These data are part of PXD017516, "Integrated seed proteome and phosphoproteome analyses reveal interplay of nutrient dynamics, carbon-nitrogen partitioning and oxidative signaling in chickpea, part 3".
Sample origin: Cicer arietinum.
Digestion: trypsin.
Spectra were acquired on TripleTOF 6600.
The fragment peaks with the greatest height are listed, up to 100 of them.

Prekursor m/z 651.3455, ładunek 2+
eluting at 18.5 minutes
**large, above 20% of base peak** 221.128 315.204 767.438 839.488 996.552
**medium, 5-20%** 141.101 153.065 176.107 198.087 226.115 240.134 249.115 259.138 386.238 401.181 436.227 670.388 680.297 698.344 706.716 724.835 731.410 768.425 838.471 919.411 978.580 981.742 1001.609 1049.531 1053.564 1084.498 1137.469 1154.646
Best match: FTGSAAPAAAAAPAK
Confidence: confident
Runners-up: none close
Molecular formula: C58H92N16O18; Calculated monoisotopic mass: 1300.6776 Da; Mass error: -0.8 ppm; Intensity explained: 47%; Bonds covered: 7 of 14; From protein: Elongation factor 1-beta (LOC101493594, A0A1S2XLM5); Measured neutral mass: 1300.676 Da
Annotated peaks:
315.204,y3
386.238,y4
670.388,y8
767.438,y9
838.471,y10
996.552,y12
1053.564,y13
221.128,a2
240.134,int. AAP